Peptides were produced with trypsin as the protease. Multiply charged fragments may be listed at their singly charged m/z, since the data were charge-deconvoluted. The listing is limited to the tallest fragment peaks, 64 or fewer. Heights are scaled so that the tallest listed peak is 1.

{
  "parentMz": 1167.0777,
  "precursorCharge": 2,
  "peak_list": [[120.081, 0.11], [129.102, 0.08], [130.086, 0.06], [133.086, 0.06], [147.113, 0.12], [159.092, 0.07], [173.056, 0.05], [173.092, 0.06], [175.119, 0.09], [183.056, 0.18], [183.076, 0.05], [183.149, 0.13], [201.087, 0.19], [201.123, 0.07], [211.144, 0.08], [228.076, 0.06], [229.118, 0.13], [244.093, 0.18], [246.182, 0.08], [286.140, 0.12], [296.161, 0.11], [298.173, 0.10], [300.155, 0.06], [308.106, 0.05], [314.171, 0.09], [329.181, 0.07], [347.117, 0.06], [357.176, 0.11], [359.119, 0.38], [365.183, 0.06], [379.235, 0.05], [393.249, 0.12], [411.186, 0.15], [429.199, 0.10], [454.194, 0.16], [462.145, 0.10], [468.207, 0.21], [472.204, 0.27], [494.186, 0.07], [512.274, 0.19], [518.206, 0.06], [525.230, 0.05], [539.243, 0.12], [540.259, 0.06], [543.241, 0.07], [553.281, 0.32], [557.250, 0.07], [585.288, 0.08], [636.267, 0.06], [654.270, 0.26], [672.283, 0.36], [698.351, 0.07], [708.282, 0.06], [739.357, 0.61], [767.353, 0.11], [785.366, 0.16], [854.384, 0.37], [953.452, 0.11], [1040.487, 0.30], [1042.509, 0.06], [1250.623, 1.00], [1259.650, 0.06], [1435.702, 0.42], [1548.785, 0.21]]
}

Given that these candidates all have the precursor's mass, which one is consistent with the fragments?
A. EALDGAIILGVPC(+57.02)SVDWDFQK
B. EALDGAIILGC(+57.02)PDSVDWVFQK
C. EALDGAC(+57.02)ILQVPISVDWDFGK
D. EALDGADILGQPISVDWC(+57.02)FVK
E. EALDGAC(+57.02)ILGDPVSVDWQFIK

EALDGADILGQPISVDWC(+57.02)FVK, listed as D. Series b and y, matched ions: 5 for A, 5 for B, 6 for C, 16 for D and 5 for E.

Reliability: 99%
Annotation: 147.113 [y1], 246.182 [y2], 393.249 [y3], 553.281 [y4], 739.357 [y5], 854.384 [y6], 953.452 [y7], 1040.487 [y8], 1250.623 [y10], 1435.702 [y12], 1548.785 [y13], 201.087 [b2], 314.171 [b3], 429.199 [b4], 672.283 [b7], 785.366 [b8], 129.102 [y1-H2O], 130.086 [y1-NH3], 183.076 [b2-H2O], 296.161 [b3-H2O], 411.186 [b4-H2O], 468.207 [b5-H2O], 539.243 [b6-H2O], 654.270 [b7-H2O], 767.353 [b8-H2O], 173.092 [a2], 173.056 [internal DG], 183.149 [internal PI-CO], 201.123 [internal IS], 211.144 [internal PI], 229.118 [internal LD], 244.093 [internal DGA], 286.140 [internal LDG], 298.173 [internal PIS], 300.155 [internal ALD], 308.106 [internal C(+57.02)F], 347.117 [internal WC(+57.02)], 357.176 [internal ALDG], 359.119 [internal DGAD], 462.145 [internal DWC(+57.02)], 494.186 [internal WC(+57.02)F], 512.274 [internal PISVD], 698.351 [internal PISVDW], 120.081 [immonium F], 159.092 [immonium W]